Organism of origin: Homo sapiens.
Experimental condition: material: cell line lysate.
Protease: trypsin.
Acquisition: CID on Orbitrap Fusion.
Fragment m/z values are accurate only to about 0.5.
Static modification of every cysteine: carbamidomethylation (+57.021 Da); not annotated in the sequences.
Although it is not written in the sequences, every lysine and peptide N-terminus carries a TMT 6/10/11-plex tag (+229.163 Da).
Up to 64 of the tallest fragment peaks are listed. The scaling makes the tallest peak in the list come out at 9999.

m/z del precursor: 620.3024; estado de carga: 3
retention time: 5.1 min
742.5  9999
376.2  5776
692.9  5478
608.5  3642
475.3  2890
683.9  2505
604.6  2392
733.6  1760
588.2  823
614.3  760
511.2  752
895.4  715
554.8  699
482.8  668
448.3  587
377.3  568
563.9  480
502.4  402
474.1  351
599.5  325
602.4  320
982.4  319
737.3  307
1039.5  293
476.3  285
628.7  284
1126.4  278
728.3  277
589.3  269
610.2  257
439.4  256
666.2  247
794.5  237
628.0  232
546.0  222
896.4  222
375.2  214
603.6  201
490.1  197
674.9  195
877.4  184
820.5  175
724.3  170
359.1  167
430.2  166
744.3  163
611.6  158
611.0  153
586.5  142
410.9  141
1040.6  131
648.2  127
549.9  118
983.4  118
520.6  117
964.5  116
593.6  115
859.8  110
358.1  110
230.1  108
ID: ECM[Oxidation]AGTSGSEEVK - secure, 99%
Modified residues: oxidation on M3; Calculated mass: 1857.8854 Da; Intensity explained: 77%; Backbone bonds with an ion: 10 of 12; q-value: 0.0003; Taxon: Homo sapiens; Observed mass: 1857.885 Da; Order not shown by the fragments: E1-M3
Annotation: 376.2 y1, 377.3 y1 iso1, 448.3 b6^2, 475.3 y2, 476.3 y2 iso1, 511.2 b8-H2O^2, 554.8 b9-H2O^2, 563.9 b9^2, 588.2 y10-H2O^2, 604.6 y3, 666.2 b3, 683.9 b11-H2O^2, 692.9 b11^2, 733.6 b12-H2O^2 or y4, 737.3 b4, 742.5 b12^2, 794.5 b5, 895.4 b6, 896.4 b6 iso1, 982.4 b7, 983.4 b7 iso1, 1039.5 b8, 1040.6 b8 iso1, 1126.4 b9